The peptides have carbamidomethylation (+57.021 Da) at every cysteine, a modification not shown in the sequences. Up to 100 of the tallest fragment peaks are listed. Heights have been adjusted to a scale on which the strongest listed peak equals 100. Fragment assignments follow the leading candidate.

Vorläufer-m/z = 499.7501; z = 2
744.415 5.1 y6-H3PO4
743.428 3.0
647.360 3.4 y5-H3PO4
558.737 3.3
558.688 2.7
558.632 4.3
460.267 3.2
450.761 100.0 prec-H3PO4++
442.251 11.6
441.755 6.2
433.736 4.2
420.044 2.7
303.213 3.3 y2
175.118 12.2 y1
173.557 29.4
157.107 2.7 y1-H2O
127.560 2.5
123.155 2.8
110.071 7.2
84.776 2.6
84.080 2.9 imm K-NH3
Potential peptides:
1. RPQFS(+79.97)KR (99%)
Matched intensity: 60%
Cleavages seen: 2 of 6
Stretches of unproven order: R1-S5

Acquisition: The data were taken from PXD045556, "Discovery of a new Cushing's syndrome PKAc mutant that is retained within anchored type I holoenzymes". Species in the dataset: Escherichia coli and Homo sapiens. Recorded for this sample: material: purified recombinant PKA catalytic subunit; genotype: PKAc W196G; method: nano-LC C18, Orbitrap Fusion, HCD DDA.